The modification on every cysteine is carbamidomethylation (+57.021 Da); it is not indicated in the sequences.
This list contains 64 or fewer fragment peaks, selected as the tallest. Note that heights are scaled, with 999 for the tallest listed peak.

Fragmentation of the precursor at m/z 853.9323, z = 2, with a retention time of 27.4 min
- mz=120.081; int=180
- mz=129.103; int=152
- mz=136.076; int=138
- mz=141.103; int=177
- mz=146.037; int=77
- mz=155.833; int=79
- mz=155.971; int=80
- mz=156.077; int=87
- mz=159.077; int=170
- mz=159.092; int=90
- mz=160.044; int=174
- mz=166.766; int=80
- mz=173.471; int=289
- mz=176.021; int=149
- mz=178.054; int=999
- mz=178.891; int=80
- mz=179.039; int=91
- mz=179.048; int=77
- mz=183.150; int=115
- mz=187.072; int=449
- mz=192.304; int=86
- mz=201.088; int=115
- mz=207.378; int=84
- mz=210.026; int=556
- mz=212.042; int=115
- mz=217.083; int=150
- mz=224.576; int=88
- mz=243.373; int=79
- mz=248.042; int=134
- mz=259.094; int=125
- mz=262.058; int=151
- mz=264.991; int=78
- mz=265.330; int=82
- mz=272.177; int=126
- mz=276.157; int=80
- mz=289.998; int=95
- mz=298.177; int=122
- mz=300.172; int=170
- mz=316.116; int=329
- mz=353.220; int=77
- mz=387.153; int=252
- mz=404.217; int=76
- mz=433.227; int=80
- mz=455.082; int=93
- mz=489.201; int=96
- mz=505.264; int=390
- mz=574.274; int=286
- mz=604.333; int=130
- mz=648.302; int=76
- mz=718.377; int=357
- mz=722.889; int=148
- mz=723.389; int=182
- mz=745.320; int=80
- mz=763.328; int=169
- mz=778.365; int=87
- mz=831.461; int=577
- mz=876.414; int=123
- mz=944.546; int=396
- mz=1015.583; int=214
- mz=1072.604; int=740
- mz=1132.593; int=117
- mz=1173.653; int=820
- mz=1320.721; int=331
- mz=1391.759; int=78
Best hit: GEEAFTGAILNVTQEK - near certain, 99%
Mods: none; Precursor error: -1.3 ppm; Matched intensity: 51%; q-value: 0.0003
Fragment ions: 276.157: y2, 404.217: y3, 505.264: y4, 604.333: y5, 718.377: y6, 831.461: y7, 944.546: y8, 1015.583: y9, 1072.604: y10, 1173.653: y11, 1320.721: y12, 1391.759: y13, 187.072: b2, 316.116: b3, 387.153: b4, 763.328: b8, 876.414: b9, 129.103: y1-H2O, 745.320: b8-H2O, 159.077: a2, 201.088: EA internal, 259.094: EE internal, 120.081: Imm-F

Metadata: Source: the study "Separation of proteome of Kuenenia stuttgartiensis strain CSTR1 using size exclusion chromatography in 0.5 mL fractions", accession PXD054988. Sample from Candidatus Kuenenia stuttgartensis. The sample: run type: fraction series; strain: CSTR1; material: cell extract; extract: size exclusion fraction F3 (0.5 mL); fraction: F3. The proteins had been digested by trypsin. Instrument: Orbitrap Fusion (fragmentation by HCD).